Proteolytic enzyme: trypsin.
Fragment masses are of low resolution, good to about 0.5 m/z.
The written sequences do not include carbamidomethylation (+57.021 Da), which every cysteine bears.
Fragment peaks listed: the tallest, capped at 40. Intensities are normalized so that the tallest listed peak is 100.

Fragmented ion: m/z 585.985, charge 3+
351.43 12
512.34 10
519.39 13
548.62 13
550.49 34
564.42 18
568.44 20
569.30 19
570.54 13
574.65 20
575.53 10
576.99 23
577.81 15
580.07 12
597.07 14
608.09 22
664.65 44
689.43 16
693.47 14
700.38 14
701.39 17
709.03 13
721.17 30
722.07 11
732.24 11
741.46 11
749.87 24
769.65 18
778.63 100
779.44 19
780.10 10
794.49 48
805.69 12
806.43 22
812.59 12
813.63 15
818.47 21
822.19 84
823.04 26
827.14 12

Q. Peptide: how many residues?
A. 15 residues in total.

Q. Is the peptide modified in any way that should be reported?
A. Nope.

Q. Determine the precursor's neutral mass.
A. Multiplying (m/z − 1.00728) by 3 gives a neutral mass of 1754.933 Da.

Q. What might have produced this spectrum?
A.
* LSDLLDRLEHGVNFK (prob. 0.99)

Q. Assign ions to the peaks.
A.
mz,ion
778.63,y13++
822.19,y14++
664.65,y11++
550.49,y9++
721.17,y12++
608.09,y10++
564.42,y5
701.39,y6
813.63,b7
597.07,b10++
351.43,y6++
805.69,b14++
732.24,b13++